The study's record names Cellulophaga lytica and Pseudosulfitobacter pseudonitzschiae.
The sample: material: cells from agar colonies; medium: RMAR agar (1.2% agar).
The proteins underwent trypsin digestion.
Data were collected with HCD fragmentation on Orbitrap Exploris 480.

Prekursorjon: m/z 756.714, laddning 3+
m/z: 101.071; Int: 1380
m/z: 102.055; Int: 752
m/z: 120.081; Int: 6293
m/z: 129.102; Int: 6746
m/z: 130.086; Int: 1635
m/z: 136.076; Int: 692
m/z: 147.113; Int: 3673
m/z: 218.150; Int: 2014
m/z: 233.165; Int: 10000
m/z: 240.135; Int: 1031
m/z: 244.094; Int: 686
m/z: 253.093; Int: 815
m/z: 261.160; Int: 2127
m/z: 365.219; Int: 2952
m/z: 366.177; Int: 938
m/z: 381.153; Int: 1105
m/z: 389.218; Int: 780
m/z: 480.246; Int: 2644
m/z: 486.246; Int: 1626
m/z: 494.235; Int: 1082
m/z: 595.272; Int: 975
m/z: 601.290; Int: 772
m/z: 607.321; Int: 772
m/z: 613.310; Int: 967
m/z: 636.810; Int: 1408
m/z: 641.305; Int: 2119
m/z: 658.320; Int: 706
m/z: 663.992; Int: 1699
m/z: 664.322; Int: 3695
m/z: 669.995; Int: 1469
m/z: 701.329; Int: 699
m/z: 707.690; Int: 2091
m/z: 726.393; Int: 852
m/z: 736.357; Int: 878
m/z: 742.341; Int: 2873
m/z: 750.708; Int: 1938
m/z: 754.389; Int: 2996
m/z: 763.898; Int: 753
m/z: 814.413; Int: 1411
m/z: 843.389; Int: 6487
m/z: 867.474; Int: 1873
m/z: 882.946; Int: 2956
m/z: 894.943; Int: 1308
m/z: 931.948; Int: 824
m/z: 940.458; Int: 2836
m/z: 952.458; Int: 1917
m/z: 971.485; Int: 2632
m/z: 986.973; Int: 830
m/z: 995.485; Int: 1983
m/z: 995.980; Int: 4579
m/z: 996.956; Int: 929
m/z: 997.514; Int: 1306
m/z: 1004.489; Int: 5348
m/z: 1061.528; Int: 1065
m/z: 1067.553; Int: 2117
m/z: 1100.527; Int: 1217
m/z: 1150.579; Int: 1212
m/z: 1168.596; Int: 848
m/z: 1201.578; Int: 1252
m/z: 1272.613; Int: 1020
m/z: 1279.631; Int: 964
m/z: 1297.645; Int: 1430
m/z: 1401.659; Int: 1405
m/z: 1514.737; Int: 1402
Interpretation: FIQDHIIEATEKTFDDFAK (confidence 99%)
Modified residues: none
Calculated monoisotopic mass: 2267.1110 Da
Matched intensity: 88%
Bond coverage: 18 of 18
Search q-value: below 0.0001
Taxon: Cellulophaga lytica
Observed mass: 2267.120 Da
Order taken from the database: none
Identified fragments: {"147.113": "y1", "218.150": "y2", "365.219": "y3", "480.246": "y4", "595.272": "y5", "742.341": "y6", "843.389": "y7", "971.485": "y8", "486.246": "y8²⁺", "1100.527": "y9", "1201.578": "y10", "601.290": "y10²⁺", "1272.613": "y11", "636.810": "y11²⁺", "1401.659": "y12", "701.329": "y12²⁺", "1514.737": "y13", "814.413": "y14²⁺", "882.946": "y15²⁺", "940.458": "y16²⁺", "1004.489": "y17²⁺", "669.995": "y17³⁺", "707.690": "y18³⁺", "261.160": "b2", "389.218": "b3", "641.305": "b5", "754.389": "b6", "867.474": "b7", "1067.553": "b9", "1168.596": "b10", "1297.645": "b11", "763.898": "b13²⁺", "894.943": "b15²⁺", "952.458": "b16²⁺", "129.102": "y1-H2O", "130.086": "y1-NH3", "931.948": "y16-NH3²⁺", "995.485": "y17-H2O²⁺", "995.980": "y17-NH3²⁺", "1279.631": "b11-H2O", "233.165": "a2", "613.310": "a5", "726.393": "a6", "750.708": "p-H2O³⁺", "244.094": "QD internal", "253.093": "DH internal", "366.177": "DHI internal", "381.153": "QDH internal", "494.235": "IQDH internal", "101.071": "Q immonium", "102.055": "E immonium", "120.081": "F immonium"}